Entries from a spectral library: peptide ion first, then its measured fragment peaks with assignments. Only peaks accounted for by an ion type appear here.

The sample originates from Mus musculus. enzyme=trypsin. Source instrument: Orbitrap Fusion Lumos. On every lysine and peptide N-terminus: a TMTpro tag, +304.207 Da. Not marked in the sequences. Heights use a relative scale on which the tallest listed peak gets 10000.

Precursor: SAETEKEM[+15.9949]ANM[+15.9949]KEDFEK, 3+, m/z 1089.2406
305.214=7651 cleaved tag
364.250=829 a1
392.246=4480 b1
451.319=6664 y1
463.282=2170 b2
564.331=675 a3
580.361=2493 y2
592.325=3620 b3
702.403=1123 y6^2
727.430=10000 y3
794.419=773 a5
822.413=3074 b5
825.432=733 y4-17
842.455=2649 y4
971.497=2512 y5
1067.906=3176 precursor-64^3
1254.717=2680 b6
1355.769=1328 a7
1383.760=4901 b7
1466.791=1411 b8-64
1537.835=855 b9-64
1600.872=797 y8-64
1651.871=845 b10-64
1735.919=907 y9
2475.280=1132 b14-64
Match probability: 0.99

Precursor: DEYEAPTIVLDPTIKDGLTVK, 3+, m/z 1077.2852
136.076=921 imm(Y)
181.097=1176 PT-18 internal
199.107=1128 PT internal
305.214=2607 cleaved tag
420.241=2529 b1
451.319=8130 y1
549.284=3591 b2
550.383=2334 y2
651.435=1777 y3
684.941=1191 y7^2
712.345=2194 b3
821.537=3860 y5
841.389=9312 b4
859.517=2263 PTIKD internal
912.424=10000 b5
936.565=2313 y6
1092.507=1414 b7-18
1110.529=2058 b7
1550.789=3101 b11
1680.049=6348 y10
Match probability: 0.99

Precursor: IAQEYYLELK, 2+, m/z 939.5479
136.075=1129 imm(Y)
200.102=406 AQ internal
258.108=264 QE internal
305.214=5679 cleaved tag
329.145=423 AQE internal
390.303=3940 a1
418.298=10000 b1
421.170=347 QEY internal
434.291=291 y1-17
451.319=8384 y1
461.341=285 a2
489.335=4534 b2
492.209=558 AQEY internal
564.403=6797 y2
589.398=742 a3
617.393=3633 b3
675.436=661 y3-18
693.445=4067 y3
718.441=1292 a4
746.435=6504 b4
806.529=3350 y4
881.504=1465 a5
909.498=7012 b5
969.591=3191 y5
1044.566=1069 a6
1072.561=6255 b6
1132.653=3037 y6
1157.651=610 a7
1185.643=3652 b7
1243.682=493 y7-18
1261.700=1794 y7
1314.686=5322 b8
1372.725=388 y8-17
1389.754=1332 y8
1427.769=1553 b9
1460.791=2861 y9
Match probability: 0.99

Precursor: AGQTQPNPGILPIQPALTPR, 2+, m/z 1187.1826
175.118=1554 y1
272.172=1033 y2
305.214=1598 cleaved tag
348.257=884 a1
376.251=2661 b1
433.272=1580 b2
561.330=3167 b3
592.346=1187 PNPGIL internal
654.390=2091 y6
662.377=3105 b4
772.426=1517 b5-18
782.446=1703 y7
790.436=7612 b5
973.537=1184 a7
992.584=5156 y9
1001.529=3569 b7
1105.668=3066 y10
1268.688=1711 b10
1372.831=5034 y13
1381.767=1102 b11
1583.924=10000 y15
1711.989=1144 y16
Match probability: 0.99